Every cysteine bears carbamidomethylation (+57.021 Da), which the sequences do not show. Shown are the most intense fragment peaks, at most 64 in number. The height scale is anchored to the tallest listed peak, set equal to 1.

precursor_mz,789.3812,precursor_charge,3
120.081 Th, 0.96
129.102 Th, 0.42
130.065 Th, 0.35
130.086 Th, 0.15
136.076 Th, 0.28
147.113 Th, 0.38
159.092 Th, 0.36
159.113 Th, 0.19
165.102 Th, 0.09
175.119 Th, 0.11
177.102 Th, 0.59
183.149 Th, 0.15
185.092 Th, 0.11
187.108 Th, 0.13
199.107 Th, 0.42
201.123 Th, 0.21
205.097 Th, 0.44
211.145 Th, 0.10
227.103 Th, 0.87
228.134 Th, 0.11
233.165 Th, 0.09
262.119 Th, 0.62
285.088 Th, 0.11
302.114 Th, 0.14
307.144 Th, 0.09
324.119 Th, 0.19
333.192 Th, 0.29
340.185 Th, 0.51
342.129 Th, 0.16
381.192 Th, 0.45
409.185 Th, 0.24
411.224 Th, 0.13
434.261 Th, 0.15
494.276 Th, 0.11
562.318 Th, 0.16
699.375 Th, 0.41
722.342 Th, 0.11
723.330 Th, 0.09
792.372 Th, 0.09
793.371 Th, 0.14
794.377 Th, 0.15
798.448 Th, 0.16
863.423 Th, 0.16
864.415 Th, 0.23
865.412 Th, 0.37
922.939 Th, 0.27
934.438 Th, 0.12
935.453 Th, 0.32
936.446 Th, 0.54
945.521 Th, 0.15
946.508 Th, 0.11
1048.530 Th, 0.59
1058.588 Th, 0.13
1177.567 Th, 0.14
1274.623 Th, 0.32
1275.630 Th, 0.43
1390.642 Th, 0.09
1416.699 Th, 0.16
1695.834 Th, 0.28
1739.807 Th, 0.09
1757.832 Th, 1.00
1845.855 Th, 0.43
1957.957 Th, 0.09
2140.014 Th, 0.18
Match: GFGFISPEDGGEDLFVHQSSIK [high, 99%]
Modified residues: none
Calculated mass: 2365.1226 Da
Precursor error: -0.4 ppm
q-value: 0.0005
From protein: Uncharacterized protein (LOC100834082, I1GL67)
Location: 17-38
Species: Brachypodium distachyon
Order not shown by the fragments: G1-F2, P7-D9, G10-D13, S19-I21
Explained peaks: 147.113 y1 | 434.261 y4 | 562.318 y5 | 699.375 y6 | 798.448 y7 | 945.521 y8 | 1058.588 y9 | 1416.699 y13 | 1757.832 y16 | 922.939 y17^2 | 1957.957 y18 | 205.097 b2 | 262.119 b3 | 409.185 b4 | 129.102 y1-H2O | 130.086 y1-NH3 | 1739.807 y16-H2O | 177.102 a2 | 381.192 a4 | 324.119 int(PED-H2O) | 342.129 int(PED) | 120.081 immonium F

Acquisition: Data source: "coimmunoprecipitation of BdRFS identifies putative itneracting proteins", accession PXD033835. Taxonomy: Brachypodium distachyon. Experimental condition: material: leaf; health: healthy; extract: co-immunoprecipitation eluate, in-gel trypsin digest. Protein digestion was performed with trypsin. Measurements were performed with Q Exactive HF as the instrument. Fragment m/z values are singly charged equivalents where a charge could be assigned, and as recorded otherwise.